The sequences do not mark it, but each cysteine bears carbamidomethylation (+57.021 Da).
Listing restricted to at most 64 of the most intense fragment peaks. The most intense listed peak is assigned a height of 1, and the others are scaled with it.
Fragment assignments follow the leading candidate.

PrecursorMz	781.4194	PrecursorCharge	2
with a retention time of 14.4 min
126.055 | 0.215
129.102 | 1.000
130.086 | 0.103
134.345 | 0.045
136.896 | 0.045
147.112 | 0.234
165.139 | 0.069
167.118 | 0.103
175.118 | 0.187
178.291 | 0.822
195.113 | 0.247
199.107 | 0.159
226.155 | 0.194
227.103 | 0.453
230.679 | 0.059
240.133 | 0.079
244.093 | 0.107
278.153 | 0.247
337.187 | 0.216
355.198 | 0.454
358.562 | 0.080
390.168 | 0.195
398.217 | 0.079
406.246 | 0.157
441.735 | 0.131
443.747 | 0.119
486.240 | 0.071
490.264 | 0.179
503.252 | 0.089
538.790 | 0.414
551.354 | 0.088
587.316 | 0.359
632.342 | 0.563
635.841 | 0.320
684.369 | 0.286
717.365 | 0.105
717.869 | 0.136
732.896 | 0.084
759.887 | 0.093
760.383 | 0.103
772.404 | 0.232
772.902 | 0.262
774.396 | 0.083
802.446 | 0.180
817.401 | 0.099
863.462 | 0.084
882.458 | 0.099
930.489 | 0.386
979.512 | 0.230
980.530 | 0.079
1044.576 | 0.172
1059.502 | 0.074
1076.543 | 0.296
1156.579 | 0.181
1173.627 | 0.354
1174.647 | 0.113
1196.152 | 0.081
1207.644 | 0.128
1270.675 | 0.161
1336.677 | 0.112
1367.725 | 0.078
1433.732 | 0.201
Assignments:
129.102,y1-H2O
130.086,y1-NH3
147.112,y1
226.155,b2
278.153,y2
337.187,b3-H2O
355.198,b3
390.168,internal PEY
406.246,y3
486.240,internal PEKM
503.252,internal PEYL
632.342,y5
717.365,y12 2+
717.869,y12 2+ iso1
760.383,b6
772.404,prec-H2O 2+
772.902,prec-NH3 2+
802.446,y7
817.401,b7
930.489,b8
1044.576,y9
1156.579,b10
1207.644,y10
1336.677,y11
1433.732,y12
First choice: KPEYLEGLPEKMK - almost certain
Elemental formula: C71H116N16O21S
Calculated monoisotopic mass: 1560.8222 Da
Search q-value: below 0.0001
Observed mass: 1560.824 Da
Residues whose order the peaks leave open: L5-E6, P9-E10

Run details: The material is from Mus musculus. Recorded for this sample: material: chromatoid body from testis; genotype: Smg6 germ-cell conditional knockout (Ngn3-Cre); extract: DDX4 immunoprecipitation (chromatoid body isolation). Peptides were generated by digestion with trypsin. Run on LTQ Orbitrap Elite, fragmented with HCD.